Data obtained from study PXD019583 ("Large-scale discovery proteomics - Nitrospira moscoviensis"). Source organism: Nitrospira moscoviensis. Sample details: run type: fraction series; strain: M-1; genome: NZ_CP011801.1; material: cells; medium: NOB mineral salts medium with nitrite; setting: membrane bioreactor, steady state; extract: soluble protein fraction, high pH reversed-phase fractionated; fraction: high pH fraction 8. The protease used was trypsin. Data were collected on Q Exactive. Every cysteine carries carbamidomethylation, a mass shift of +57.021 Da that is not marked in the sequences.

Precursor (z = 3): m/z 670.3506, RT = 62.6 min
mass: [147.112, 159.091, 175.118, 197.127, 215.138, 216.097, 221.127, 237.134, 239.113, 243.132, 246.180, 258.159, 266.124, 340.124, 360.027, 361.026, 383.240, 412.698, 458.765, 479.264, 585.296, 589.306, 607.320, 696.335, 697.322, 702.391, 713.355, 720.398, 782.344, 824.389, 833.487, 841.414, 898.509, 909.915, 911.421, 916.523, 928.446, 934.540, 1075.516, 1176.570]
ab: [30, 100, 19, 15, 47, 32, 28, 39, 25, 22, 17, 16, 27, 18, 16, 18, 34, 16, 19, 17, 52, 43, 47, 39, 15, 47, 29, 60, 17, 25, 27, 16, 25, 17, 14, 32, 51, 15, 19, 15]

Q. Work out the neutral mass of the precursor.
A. 2008.030 Da. Working: subtract the proton mass 1.00728 from the m/z, then multiply by 3.

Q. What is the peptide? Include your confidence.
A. ELVHQLLTFSQQSDHVK
Reliability: 99%
Next best: -

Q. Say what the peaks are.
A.
147.11: y1+
246.18: y2+
383.24: y3+
585.30: y5+
713.36: y6+
841.41: y7+
928.45: y8+
1075.52: y9+
1176.57: y10+
243.13: b2+
479.26: b4+
607.32: b5+
720.40: b6+
833.49: b7+
934.54: b8+
696.34: y6-NH3+
824.39: y7-NH3+
412.70: y7-NH3++
911.42: y8-NH3+
589.31: b5-H2O+
702.39: b6-H2O+
916.52: b8-H2O+
458.77: b8-H2O++
215.14: a2+
216.10: int SQ
237.13: int VH
266.12: int HQ
340.12: int SDH

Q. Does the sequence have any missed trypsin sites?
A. No site was missed.

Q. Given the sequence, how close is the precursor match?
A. Since the calculated m/z is 670.3532, the error works out to -3.9 ppm.

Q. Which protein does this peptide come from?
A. histidine kinase (NITMOv2_0173, A0A0K2G6N9), residues 611 to 627.